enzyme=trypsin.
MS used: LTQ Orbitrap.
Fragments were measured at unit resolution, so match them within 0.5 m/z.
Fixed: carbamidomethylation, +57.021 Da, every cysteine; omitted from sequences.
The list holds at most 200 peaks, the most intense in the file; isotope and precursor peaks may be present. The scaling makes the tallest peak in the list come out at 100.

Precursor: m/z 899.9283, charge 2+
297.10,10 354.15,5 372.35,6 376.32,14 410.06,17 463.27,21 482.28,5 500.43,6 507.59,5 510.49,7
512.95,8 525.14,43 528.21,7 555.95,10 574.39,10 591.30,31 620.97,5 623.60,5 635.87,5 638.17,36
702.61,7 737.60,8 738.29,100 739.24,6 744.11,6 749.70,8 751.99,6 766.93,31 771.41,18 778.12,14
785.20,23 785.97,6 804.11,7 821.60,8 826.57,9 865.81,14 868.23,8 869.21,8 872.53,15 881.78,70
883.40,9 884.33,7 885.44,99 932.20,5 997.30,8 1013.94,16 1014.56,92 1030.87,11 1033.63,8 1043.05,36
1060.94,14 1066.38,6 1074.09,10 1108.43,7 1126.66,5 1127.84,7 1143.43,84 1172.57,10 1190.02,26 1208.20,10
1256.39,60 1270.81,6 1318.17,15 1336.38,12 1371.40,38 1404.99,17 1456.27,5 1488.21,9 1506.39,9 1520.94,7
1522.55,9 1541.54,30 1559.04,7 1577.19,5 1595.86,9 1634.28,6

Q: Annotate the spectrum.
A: 376.32 y4 | 463.27 y5 | 591.30 y6 | 738.29 y7 | 885.44 y8 | 1014.56 y9 | 507.59 y9++ | 1143.43 y10 | 1256.39 y11 | 1371.40 y12 | 1541.54 y14 | 771.41 y14++ | 785.20 b7 | 1336.38 b11 | 1595.86 b14 | 868.23 y8-NH3 | 997.30 y9-NH3 | 826.57 y15-H2O++ | 297.10 b3-H2O | 410.06 b4-H2O | 525.14 b5-H2O | 638.17 b6-H2O | 739.24 y7 iso1

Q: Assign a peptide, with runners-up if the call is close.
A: EQGLDLEEFFQSTAGK
Est. probability: 0.99
Lower-ranked matches: n/a

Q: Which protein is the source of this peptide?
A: 5'-deoxynucleotidase (Os02g0179100, Q0E3E3), residues 195 to 210 (not unique: other genes encoding it, 1).

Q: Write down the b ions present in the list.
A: b7, b11 and b14.

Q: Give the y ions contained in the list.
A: y4, y5, y6, y7, y8, y9, y10, y11, y12 and y14.